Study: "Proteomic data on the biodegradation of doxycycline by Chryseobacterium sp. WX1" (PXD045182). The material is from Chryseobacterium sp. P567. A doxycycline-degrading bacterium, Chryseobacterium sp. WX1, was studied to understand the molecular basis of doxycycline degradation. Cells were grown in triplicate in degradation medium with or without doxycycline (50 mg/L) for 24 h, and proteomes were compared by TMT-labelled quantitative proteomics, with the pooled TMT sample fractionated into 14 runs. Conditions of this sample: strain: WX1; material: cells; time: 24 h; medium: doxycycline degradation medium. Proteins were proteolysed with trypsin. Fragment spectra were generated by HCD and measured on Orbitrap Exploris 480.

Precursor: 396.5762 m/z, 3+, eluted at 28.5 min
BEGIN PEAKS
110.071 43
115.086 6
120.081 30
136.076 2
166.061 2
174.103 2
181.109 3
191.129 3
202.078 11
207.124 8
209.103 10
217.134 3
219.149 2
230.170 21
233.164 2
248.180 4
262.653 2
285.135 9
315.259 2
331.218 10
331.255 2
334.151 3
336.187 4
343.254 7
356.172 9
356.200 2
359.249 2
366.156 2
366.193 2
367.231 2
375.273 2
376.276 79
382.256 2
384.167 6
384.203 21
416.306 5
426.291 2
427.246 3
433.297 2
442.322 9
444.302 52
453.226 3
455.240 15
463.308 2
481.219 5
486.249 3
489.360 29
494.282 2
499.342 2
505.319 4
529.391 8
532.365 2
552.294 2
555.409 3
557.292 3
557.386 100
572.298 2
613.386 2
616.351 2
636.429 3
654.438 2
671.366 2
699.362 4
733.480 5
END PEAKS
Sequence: VFHAPFLK[TMT6plex] (firm)
Formula: C57[13C]4H91N12[15N]O11
Matched intensity: 46%
Bonds covered: 5 of 7
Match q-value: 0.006
Residues the ladder does not order: V1-H3
Annotated peaks:
| m/z | ion |
|---|---|
| 110.07 | imm(H) |
| 120.08 | imm(F) |
| 219.15 | a2 |
| 230.17 | tag ion |
| 356.17 | internal FHA |
| 359.25 | y1-17 |
| 366.19 | b3-18 |
| 376.28 | y1 |
| 384.20 | b3 |
| 427.25 | a4 |
| 453.23 | internal FHAP |
| 455.24 | b4 |
| 489.36 | y2 |
| 552.29 | b5 |
| 636.43 | y3 |
| 671.37 | a6 |
| 699.36 | b6 |
| 733.48 | y4 |